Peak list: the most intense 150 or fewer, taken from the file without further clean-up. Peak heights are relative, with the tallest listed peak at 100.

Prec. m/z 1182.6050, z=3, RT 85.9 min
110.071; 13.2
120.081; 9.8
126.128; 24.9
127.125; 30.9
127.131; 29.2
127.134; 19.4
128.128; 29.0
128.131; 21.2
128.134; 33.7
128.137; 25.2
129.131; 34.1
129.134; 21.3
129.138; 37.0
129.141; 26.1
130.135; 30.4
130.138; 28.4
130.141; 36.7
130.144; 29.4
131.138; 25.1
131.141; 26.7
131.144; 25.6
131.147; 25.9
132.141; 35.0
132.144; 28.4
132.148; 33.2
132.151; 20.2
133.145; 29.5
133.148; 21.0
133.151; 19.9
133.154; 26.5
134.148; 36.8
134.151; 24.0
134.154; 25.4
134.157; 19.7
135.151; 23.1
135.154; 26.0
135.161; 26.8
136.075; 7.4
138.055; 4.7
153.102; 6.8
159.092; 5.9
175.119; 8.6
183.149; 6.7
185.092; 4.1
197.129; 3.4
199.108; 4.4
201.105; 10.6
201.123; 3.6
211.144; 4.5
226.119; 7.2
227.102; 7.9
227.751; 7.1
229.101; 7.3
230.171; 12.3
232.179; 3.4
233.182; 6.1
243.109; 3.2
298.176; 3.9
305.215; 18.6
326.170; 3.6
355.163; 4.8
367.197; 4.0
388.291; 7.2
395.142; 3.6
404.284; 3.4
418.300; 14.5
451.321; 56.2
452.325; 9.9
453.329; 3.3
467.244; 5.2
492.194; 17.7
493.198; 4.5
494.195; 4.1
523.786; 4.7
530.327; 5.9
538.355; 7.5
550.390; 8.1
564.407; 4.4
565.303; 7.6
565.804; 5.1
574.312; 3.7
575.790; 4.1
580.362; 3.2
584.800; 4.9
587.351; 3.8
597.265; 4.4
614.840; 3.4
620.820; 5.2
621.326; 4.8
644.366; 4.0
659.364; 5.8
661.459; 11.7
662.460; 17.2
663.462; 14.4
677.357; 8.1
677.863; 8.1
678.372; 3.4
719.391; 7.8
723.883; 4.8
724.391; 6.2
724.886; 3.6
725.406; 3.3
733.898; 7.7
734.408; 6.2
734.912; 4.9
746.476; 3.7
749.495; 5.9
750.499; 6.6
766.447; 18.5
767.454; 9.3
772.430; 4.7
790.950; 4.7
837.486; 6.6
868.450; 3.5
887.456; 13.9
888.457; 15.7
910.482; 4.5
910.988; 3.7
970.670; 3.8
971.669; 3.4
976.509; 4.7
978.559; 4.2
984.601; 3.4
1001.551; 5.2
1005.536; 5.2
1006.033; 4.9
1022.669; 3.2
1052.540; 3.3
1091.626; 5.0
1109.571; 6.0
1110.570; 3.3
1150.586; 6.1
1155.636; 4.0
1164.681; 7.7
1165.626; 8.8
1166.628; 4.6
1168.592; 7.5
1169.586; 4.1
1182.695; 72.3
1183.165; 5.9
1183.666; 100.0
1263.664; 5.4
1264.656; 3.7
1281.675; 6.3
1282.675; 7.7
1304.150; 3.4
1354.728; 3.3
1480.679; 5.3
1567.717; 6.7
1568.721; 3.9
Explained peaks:
451.321 y1 +K(tmtpro)
538.355 y2 +S
766.447 y4 +PM
1052.540 y7 +GND
1109.571 y8 +G
418.300 b1 +(tmtpro)-I
719.391 b4 +GED
1168.592 b8
1281.675 b9 +I
1150.586 b8-H2O
1263.664 b9-H2O
298.176 int. PIS
120.081 imm(F)
159.092 imm(W)
305.215 cleaved tag
126.128 reporter
127.125 reporter
127.131 reporter
127.134 reporter
128.128 reporter
128.131 reporter
128.134 reporter
128.137 reporter
129.131 reporter
129.134 reporter
129.138 reporter
129.141 reporter
130.135 reporter
130.138 reporter
130.141 reporter
130.144 reporter
131.138 reporter
131.141 reporter
131.144 reporter
131.147 reporter
132.141 reporter
132.144 reporter
132.148 reporter
132.151 reporter
133.145 reporter
133.148 reporter
133.151 reporter
133.154 reporter
134.148 reporter
134.151 reporter
134.154 reporter
134.157 reporter
135.151 reporter
135.154 reporter
135.161 reporter
452.325 y1 M+1
453.329 y1 M+2
767.454 y4 M+1
1110.570 y8 M+1
1169.586 b8 M+1
1282.675 b9 M+1
Best match: (tmtpro)-IGEDFSNTIPISSLTWELEGGNDPMSK(tmtpro)
Certainty: probable, 90%
PTMs: a TMTpro tag on the N-terminus and a TMTpro tag on K27; Explained intensity: 62%; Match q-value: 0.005; From protein: Nucleolar protein 8 (NOL8, Q76FK4); Protein positions: 178-204; Neutral mass: 3544.793 Da; Stretches of unproven order: G2-D4, F5-T8, P10-E19, G21-D23, P24-M25

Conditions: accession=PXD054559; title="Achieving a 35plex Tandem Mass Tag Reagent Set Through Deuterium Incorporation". Sampled organism(s): Homo sapiens. Digested with trypsin. Fragment ions were generated by HCD.